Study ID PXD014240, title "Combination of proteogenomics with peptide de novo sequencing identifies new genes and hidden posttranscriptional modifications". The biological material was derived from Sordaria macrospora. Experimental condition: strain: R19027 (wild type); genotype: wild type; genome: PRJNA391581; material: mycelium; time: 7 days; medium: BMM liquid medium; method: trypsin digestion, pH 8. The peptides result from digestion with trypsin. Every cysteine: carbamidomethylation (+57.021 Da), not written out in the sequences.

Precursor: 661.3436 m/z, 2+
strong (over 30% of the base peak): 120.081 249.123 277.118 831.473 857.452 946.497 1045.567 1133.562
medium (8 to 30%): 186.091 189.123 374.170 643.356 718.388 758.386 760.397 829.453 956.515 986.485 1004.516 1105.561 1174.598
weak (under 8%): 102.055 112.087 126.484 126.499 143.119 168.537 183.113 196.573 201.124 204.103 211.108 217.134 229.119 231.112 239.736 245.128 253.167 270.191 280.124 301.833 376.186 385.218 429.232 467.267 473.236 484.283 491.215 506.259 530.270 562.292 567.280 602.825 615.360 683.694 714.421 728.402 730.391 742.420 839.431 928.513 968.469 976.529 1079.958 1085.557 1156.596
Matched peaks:
mz,ion
189.123,y(2)
562.292,y(5)
718.388,y(6)
831.473,y(7)
946.497,y(8)
1045.567,y(9)
1174.598,y(10)
277.118,b(2)
376.186,b(3)
491.215,b(4)
760.397,b(6)
857.452,b(7)
429.232,b(7) 2+
1004.516,b(8)
1133.562,b(9)
567.280,b(9) 2+
1156.596,y(10)-H2O
839.431,b(7)-H2O
249.123,a(2)
829.453,a(7)
976.529,a(8)
1105.561,a(9)
201.124,internal EV-CO
211.108,internal EV-H2O
217.134,internal PF-CO
229.119,internal EV
245.128,internal PF
270.191,internal LR
374.170,internal PFE
385.218,internal DLR
473.236,internal PFEV
530.270,internal RPFE
102.055,immonium E
112.087,immonium R-NH3
120.081,immonium F
Candidate: FEVDLRPFEVA
How sure: 99%
Next best: none
Mods: none
Formula: C62H92N14O18
Calculated mass: 1320.6714 Da
Explained intensity: 87%
Bond coverage: 9 of 10
Measured neutral mass: 1320.673 Da
Termini: one end was not made by the enzyme